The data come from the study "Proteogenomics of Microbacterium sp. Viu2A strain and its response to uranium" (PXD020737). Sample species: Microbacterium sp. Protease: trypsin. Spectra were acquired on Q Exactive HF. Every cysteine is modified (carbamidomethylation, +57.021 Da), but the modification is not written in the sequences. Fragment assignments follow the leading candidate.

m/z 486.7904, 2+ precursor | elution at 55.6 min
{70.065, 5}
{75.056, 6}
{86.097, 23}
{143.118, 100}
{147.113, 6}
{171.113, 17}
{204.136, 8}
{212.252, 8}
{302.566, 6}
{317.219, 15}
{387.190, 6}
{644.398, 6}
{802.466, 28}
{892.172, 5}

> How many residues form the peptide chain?
The peptide is 10 residues long.

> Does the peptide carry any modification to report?
No, none.

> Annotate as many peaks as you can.
| m/z | ion |
|---|---|
| 147.113 | y1 +K |
| 204.136 | y2 +G |
| 317.219 | y3 +L |
| 644.398 | y6 +EVV |
| 802.466 | y8 +GT |
| 171.113 | b2 +GI |
| 143.118 | a2 |
| 387.190 | int. GTEV |
| 86.097 | L/I immonium |

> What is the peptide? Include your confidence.
GIGTEVVLGK - 0.99

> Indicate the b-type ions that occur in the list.
b2.

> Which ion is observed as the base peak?
That peak, m/z 143.118, is a2: the first 2 residues (GI), charge 1+, minus CO.

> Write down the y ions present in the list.
y1, y2, y3, y6 and y8.